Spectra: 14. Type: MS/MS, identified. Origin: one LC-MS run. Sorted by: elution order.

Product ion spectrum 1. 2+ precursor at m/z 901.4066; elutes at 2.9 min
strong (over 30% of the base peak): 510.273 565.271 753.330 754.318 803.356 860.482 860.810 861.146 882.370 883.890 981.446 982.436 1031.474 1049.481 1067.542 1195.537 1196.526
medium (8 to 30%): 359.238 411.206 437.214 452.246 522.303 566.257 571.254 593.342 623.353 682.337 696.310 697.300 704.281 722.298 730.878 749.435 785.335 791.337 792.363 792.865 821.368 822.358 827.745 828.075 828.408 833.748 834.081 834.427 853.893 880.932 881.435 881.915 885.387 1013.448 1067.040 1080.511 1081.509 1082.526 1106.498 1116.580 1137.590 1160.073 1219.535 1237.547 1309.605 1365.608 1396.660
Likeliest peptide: SMSTSLDVVEGMQFDR
Match confidence: confident
Fragment matches: 437.214 y3+, 565.271 y4+, 696.310 y5+, 704.281 b7-H2O+, 722.298 b7+, 753.330 y6+, 792.363 y14++, 792.865 y14++ isotope, 803.356 b8-H2O+, 821.368 b8+, 882.370 y7+, 981.446 y8+, 1031.474 b10-H2O+, 1049.481 b10+, 1080.511 y9+, 1081.509 y9+ isotope, 1106.498 b11+, 1195.537 y10+, 1219.535 b12-H2O+, 1237.547 b12+, 1365.608 b13+

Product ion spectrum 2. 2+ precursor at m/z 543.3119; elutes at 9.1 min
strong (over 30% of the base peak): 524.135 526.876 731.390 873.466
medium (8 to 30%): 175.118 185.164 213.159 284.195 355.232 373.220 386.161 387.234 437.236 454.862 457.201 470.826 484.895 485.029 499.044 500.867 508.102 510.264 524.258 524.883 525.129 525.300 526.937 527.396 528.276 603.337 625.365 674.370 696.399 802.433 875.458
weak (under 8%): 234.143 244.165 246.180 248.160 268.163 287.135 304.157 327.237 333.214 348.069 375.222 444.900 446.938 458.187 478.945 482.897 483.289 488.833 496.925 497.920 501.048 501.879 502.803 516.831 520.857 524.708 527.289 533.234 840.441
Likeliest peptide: LVAAGAEVEVK
Match confidence: confident
Fragment matches: 185.164 a2+, 213.159 b2+, 246.180 y2+, 284.195 b3+, 327.237 a4+, 355.232 b4+, 375.222 y3+, 437.236 y9++, 483.289 b6+, 603.337 y5+, 674.370 y6+, 731.390 y7+, 802.433 y8+, 840.441 b9+, 873.466 y9+

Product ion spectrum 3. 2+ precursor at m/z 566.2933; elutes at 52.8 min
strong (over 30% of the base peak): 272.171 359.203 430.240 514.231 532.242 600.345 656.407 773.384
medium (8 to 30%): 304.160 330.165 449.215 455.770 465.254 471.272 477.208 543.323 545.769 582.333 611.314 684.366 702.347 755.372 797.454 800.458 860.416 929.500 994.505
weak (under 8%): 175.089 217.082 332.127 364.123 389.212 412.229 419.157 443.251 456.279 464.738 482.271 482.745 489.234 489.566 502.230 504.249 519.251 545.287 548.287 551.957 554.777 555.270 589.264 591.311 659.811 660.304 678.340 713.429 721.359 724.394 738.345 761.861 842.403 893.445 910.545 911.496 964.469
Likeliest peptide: AMESIGLASPR
Match confidence: confident
Fragment matches: 175.089 a2+, 217.082 internal ES, 272.171 y2+, 330.165 internal ESI, 332.127 b3+, 359.203 y3+, 412.229 y4-H2O+, 419.157 b4+, 430.240 y4+, 465.254 y9++, 504.249 a5+, 514.231 b5-H2O+, 532.242 b5+, 543.323 y5+, 582.333 y6-H2O+, 589.264 b6+, 600.345 y6+, 702.347 b7+, 713.429 y7+, 755.372 b8-H2O+, 773.384 b8+, 800.458 y8+, 842.403 b9-H2O+, 860.416 b9+, 911.496 y9-H2O+, 929.500 y9+

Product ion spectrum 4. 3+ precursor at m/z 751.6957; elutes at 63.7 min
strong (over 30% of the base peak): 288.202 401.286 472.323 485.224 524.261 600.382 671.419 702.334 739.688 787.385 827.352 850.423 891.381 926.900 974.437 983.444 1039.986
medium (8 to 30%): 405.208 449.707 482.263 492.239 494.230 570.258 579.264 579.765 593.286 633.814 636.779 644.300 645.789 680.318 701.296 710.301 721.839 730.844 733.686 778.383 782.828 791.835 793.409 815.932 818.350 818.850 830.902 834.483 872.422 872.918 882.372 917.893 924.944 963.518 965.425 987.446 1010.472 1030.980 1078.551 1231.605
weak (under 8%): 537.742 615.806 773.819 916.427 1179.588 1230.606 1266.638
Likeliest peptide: HLTYDAGGTASTDEYAQAIIR
Match confidence: confident
Fragment matches: 288.202 y2+, 401.286 y3+, 449.707 b9-H2O++, 472.323 y4+, 482.263 y8++, 485.224 b10-H2O++, 494.230 b10++, 537.742 b11++, 579.264 b12-H2O++, 579.765 b12-H2O++ isotope, 600.382 y5+, 633.814 y11++, 636.779 b13-H2O++, 645.789 b13++, 671.419 y6+, 701.296 b14-H2O++, 710.301 b14++, 782.828 b15-H2O++, 791.835 b15++, 818.350 b16-H2O++, 818.850 b16-H2O++ isotope, 827.352 b16++, 834.483 y7+, 882.372 b17-H2O++, 891.381 b17++, 917.893 b18-H2O++, 926.900 b18++, 963.518 y8+, 974.437 b19-H2O++, 983.444 b19++, 987.446 b10+, 1030.980 b20-H2O++, 1039.986 b20++, 1078.551 y9+, 1179.588 y10+, 1266.638 y11+

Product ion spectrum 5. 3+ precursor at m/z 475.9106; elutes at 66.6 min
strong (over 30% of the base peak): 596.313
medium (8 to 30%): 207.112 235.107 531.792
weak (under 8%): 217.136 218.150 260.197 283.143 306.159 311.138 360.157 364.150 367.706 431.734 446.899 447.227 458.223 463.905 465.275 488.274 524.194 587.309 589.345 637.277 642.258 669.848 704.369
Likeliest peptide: SFESLIESTERK
Match confidence: probable
Fragment matches: 207.112 a2+, 235.107 b2+, 364.150 b3+, 431.734 y7++, 446.899 y11+++, 488.274 y8++, 531.792 y9++, 587.309 y10-H2O++, 596.313 y10++, 669.848 y11++

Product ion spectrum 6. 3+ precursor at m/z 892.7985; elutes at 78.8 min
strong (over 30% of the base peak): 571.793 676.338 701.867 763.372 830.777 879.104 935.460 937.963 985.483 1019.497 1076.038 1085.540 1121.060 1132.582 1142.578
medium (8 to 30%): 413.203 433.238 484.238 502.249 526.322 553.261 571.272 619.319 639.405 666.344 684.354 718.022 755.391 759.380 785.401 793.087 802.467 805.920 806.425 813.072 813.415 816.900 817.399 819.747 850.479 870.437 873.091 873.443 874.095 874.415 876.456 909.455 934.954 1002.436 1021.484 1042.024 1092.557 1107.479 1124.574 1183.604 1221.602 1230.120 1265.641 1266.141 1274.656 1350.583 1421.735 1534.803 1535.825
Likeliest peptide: ADLLLLYGGKDDFIPEEERNAVAK
Match confidence: confident
Fragment matches: 526.322 b5+, 571.793 y10++, 639.405 b6+, 701.867 y12++, 759.380 y13++, 793.087 y21+++, 802.467 b7+, 816.900 y14++, 817.399 y14++ isotope, 830.777 y22+++, 909.455 y16++, 937.963 y17++, 1019.497 y18++, 1076.038 y19++, 1124.574 y10-H2O+, 1132.582 y20++, 1142.578 y10+, 1221.602 b22-NH3++, 1230.120 b22++, 1265.641 b23++, 1266.141 b23++ isotope, 1274.656 b12+, 1421.735 b13+, 1534.803 b14+

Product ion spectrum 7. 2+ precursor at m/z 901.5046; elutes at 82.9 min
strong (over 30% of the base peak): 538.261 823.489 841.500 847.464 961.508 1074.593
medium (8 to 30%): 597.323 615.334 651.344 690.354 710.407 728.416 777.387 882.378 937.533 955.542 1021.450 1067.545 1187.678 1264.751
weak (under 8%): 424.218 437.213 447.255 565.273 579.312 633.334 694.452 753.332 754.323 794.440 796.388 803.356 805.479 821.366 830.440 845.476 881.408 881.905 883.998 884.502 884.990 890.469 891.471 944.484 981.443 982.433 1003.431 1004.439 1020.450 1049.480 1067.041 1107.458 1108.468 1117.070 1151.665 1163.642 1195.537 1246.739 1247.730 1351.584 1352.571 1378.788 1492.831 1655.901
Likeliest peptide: TIAESILINPVINNYK
Match confidence: confident
Fragment matches: 424.218 y3+, 538.261 y4+, 597.323 b6-H2O+, 615.334 b6+, 651.344 y5+, 710.407 b7-H2O+, 728.416 b7+, 794.440 y14++, 823.489 b8-H2O+, 830.440 y7-NH3+, 841.500 b8+, 847.464 y7+, 937.533 b9-H2O+, 944.484 y8-NH3+, 955.542 b9+, 961.508 y8+, 1074.593 y9+, 1151.665 b11+, 1187.678 y10+, 1246.739 b12-H2O+, 1247.730 b12-NH3+, 1264.751 b12+, 1378.788 b13+, 1492.831 b14+, 1655.901 b15+

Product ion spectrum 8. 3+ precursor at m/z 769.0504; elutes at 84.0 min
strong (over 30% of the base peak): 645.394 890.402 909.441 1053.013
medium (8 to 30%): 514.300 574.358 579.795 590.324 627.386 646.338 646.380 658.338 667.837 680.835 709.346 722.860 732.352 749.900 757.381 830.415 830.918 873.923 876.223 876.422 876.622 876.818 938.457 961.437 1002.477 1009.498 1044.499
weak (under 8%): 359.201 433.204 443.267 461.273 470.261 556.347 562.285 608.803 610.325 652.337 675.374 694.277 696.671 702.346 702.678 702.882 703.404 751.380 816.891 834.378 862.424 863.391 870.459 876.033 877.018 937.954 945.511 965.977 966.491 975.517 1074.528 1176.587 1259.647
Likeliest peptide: TVSSIASELGAMRENIEDVQR
Match confidence: confident
Fragment matches: 470.261 b5-H2O+, 579.795 y9++, 646.338 b7+, 652.337 b13++, 680.835 y11++, 702.346 y19+++, 702.678 y19+++ isotope, 709.346 y12++, 830.415 b16++, 830.918 b16++ isotope, 870.459 b9-H2O+, 873.923 y15++, 909.441 y16++, 965.977 y17++, 1002.477 y8+, 1009.498 y18++, 1044.499 y19-NH3++, 1053.013 y19++

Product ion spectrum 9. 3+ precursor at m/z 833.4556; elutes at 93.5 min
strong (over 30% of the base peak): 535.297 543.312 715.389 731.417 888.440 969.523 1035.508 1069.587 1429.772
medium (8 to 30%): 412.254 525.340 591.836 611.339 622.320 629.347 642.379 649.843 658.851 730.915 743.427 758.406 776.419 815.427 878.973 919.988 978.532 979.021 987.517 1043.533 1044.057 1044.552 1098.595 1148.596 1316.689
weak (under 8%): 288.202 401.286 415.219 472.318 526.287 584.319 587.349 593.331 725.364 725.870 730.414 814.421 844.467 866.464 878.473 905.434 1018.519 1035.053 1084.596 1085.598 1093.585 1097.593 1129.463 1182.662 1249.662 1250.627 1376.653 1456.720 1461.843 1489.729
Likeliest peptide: AAGLVLPYAEVTMIPQTTVPLEGK
Match confidence: probable
Fragment matches: 412.254 b5+, 525.340 b6+, 526.287 y5-NH3+, 535.297 y10++, 543.312 y5+, 591.836 y11++, 642.379 y6+, 743.427 y7+, 844.467 y8+, 987.517 y18++, 1035.053 y19-H2O++, 1044.057 y19++, 1044.552 y19++ isotope, 1069.587 y10+, 1084.596 b11+, 1085.598 b11+ isotope, 1093.585 y20++, 1182.662 y11+, 1316.689 b13+, 1429.772 b14+

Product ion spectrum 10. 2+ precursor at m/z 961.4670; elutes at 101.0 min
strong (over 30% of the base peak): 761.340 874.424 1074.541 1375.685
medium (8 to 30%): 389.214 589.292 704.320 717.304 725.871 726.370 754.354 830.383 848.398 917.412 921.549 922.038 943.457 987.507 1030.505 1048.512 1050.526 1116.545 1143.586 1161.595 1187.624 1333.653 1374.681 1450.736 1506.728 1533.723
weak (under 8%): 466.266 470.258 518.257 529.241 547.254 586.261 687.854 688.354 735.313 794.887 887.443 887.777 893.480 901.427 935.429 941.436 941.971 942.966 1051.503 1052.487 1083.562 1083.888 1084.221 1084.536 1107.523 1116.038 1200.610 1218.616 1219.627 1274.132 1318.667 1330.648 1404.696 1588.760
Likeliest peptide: TGSGIMGMISLLGDAENQK
Match confidence: confident
Fragment matches: 389.214 y3+, 518.257 y4+, 529.241 b6-H2O+, 547.254 b6+, 586.261 b7-H2O+, 589.292 y5+, 688.354 y13++, 704.320 y6+, 717.304 b8-H2O+, 735.313 b8+, 761.340 y7+, 830.383 b9-H2O+, 848.398 b9+, 874.424 y8+, 917.412 b10-H2O+, 935.429 b10+, 987.507 y9+, 1030.505 b11-H2O+, 1048.512 b11+, 1074.541 y10+, 1143.586 b12-H2O+, 1161.595 b12+, 1187.624 y11+, 1200.610 b13-H2O+, 1218.616 b13+, 1219.627 b13+ isotope, 1318.667 y12+, 1333.653 b14+, 1375.685 y13+, 1404.696 b15+, 1506.728 y14+, 1533.723 b16+

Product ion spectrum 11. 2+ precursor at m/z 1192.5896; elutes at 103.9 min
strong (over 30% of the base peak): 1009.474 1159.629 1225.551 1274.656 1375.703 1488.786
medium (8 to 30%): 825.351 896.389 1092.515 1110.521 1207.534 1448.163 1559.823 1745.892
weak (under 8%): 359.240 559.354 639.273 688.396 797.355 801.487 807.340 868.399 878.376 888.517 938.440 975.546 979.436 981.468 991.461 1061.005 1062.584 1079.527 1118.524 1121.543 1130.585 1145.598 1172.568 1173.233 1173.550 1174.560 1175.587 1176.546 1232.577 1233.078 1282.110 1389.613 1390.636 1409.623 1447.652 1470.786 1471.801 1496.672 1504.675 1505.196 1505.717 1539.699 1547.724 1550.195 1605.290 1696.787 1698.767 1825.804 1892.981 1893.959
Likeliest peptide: AAGEYFWALTDPSSSLESLAIR
Match confidence: confident
Fragment matches: 359.240 y3+, 559.354 y5+, 639.273 b6+, 688.396 y6+, 797.355 a7+, 801.487 y7+, 807.340 b7-H2O+, 825.351 b7+, 868.399 a8+, 878.376 b8-H2O+, 888.517 y8+, 896.389 b8+, 975.546 y9+, 991.461 b9-H2O+, 1009.474 b9+, 1062.584 y10+, 1092.515 b10-H2O+, 1110.521 b10+, 1121.543 y20++, 1159.629 y11+, 1207.534 b11-H2O+, 1225.551 b11+, 1274.656 y12+, 1375.703 y13+, 1409.623 b13+, 1470.786 y14-H2O+, 1471.801 y14-H2O+ isotope, 1488.786 y14+, 1496.672 b14+, 1559.823 y15+, 1696.787 b16+, 1745.892 y16+, 1825.804 b17+, 1892.981 y17+

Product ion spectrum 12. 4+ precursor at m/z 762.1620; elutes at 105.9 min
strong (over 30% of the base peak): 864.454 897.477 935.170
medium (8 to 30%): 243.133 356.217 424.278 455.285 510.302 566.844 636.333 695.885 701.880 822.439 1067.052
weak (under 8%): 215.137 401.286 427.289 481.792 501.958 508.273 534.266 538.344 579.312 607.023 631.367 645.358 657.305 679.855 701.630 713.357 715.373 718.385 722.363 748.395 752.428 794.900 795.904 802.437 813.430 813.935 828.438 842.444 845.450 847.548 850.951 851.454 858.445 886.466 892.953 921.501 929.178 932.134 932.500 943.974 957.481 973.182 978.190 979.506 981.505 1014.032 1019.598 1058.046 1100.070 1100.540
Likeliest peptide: LELVGEETELDKSVIEEIGDPLVHIIR
Match confidence: confident
Fragment matches: 215.137 a2+, 243.133 b2+, 356.217 b3+, 401.286 y3+, 424.278 y7++, 427.289 a4+, 455.285 b4+, 481.792 y8++, 501.958 y13+++, 510.302 y9++, 538.344 y4+, 566.844 y10++, 631.367 y11++, 695.885 y12++, 701.630 y25++++, 701.880 y25++++ isotope, 713.357 b13-H2O++, 722.363 b13++, 752.428 y13++, 802.437 y21+++, 828.438 b15++, 845.450 y22+++, 847.548 y7+, 864.454 y23+++, 892.953 b16++, 897.477 y24+++, 935.170 y25+++, 957.481 b17++, 978.190 y26+++, 1014.032 b18++, 1019.598 y9+

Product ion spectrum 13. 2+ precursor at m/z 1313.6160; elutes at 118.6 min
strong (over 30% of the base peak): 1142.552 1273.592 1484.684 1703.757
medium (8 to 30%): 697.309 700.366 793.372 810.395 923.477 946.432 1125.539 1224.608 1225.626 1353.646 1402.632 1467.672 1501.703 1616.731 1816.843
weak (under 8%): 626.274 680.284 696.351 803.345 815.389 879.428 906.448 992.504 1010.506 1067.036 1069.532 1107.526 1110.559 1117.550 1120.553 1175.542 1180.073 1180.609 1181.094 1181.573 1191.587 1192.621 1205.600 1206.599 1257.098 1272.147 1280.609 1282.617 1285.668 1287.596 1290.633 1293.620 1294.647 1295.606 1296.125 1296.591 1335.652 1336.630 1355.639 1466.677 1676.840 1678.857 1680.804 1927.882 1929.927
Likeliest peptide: NPDDLAAIISDVEMPVMDGYSFVK
Match confidence: probable
Fragment matches: 626.274 b6+, 680.284 b7-NH3+, 697.309 b7+, 700.366 y6+, 793.372 b8-NH3+, 810.395 b8+, 815.389 y7+, 906.448 b9-NH3+, 923.477 b9+, 946.432 y8+, 992.504 b10-H2O+, 1010.506 b10+, 1107.526 b11-H2O+, 1125.539 b11+, 1142.552 y10+, 1206.599 b12-H2O+, 1224.608 b12+, 1273.592 y11+, 1335.652 b13-H2O+, 1336.630 b13-NH3+, 1353.646 b13+, 1402.632 y12+, 1466.677 b14-H2O+, 1467.672 b14-NH3+, 1484.684 b14+, 1501.703 y13+, 1616.731 y14+, 1680.804 b16+, 1703.757 y15+, 1816.843 y16+, 1929.927 y17+

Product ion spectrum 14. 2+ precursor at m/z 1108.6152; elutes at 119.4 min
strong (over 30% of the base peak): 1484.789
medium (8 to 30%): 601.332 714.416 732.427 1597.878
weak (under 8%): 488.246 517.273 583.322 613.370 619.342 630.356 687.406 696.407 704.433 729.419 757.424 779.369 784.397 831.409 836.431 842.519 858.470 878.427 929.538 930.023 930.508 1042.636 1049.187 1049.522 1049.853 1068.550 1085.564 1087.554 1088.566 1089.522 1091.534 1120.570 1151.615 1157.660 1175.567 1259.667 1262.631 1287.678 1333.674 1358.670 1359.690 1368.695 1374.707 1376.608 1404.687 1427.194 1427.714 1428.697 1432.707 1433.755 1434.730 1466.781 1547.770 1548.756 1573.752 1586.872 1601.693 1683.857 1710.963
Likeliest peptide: TSGLFLLPETDLSLVLAEAAR
Match confidence: probable
Fragment matches: 488.246 b5-H2O+, 517.273 y5+, 601.332 b6-H2O+, 619.342 b6+, 630.356 y6+, 704.433 a7+, 714.416 b7-H2O+, 729.419 y7+, 732.427 b7+, 842.519 y8+, 929.538 y9+, 1042.636 y10+, 1157.660 y11+, 1287.678 b12+, 1374.707 b13+, 1466.781 y14-H2O+, 1484.789 y14+, 1586.872 b15+, 1597.878 y15+, 1710.963 y16+

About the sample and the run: The peptides come from proteins digested with trypsin. Acquisition details: instrument LTQ Orbitrap Velos, fragmentation CID.